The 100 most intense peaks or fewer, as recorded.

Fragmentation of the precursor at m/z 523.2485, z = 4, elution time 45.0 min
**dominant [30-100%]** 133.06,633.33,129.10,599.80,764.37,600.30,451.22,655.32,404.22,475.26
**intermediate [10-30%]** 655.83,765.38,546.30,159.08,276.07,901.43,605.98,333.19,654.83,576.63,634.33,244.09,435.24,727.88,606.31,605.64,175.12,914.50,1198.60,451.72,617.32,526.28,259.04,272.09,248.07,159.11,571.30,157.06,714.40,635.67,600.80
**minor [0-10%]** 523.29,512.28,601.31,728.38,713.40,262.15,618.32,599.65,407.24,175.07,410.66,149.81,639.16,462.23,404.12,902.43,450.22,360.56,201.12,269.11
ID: DC[Carbamidomethyl]SSSVKQPSLHMSAAAASR
Reliability: high
PTMs: carbamidomethylation on C2
Formula: C83H140N28O31S2
Mass error: -1.5 ppm
Bonds covered: 13 of 19
Protein match: Metastasis-associated protein MTA3 (LOC113504993, A0A7E5WRR6)
Residues: 248-267
Observed mass: 2088.965 Da
Identified fragments:
* 157.06 = int. SS-H2O
* 159.08 = int. SA
* 175.07 = int. SS
* 175.12 = y(1)+
* 201.12 = int. SL
* 248.07 = a(2)+
* 262.15 = y(2)+
* 269.11 = int. HM
* 276.07 = b(2)+
* 333.19 = y(3)+
* 404.22 = y(4)+
* 435.24 = int. PSLH
* 451.22 = y(9)++
* 451.72 = y(9)++ iso1
* 475.26 = y(5)+
* 546.30 = y(6)+
* 576.63 = y(17)+++
* 599.80 = y(12)++
* 600.30 = y(12)++ iso1
* 600.80 = y(12)++ iso2
* 601.31 = y(12)++ iso3
* 605.64 = y(18)+++
* 605.98 = y(18)+++ iso1
* 606.31 = y(18)+++ iso2
* 633.33 = y(7)+
* 634.33 = y(7)+ iso1
* 654.83 = y(13)-H2O++
* 655.32 = y(13)-NH3++
* 655.83 = y(13)-NH3++ iso1
* 727.88 = y(14)++
* 728.38 = y(14)++ iso1
* 764.37 = y(8)+
* 765.38 = y(8)+ iso1
* 901.43 = y(9)+
* 902.43 = y(9)+ iso1
* 1198.60 = y(12)+

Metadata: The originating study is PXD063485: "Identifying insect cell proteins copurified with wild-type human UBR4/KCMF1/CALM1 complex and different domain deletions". Organism(s): Trichoplusia ni. Sample details: strain: High Five cells; material: purified recombinant human UBR4/KCMF1/CALM1 complex with copurified insect proteins; extract: HisTrap affinity and size-exclusion purification. Digest: Asp-N. Spectra were acquired by HCD fragmentation; the instrument was Orbitrap Exploris 480.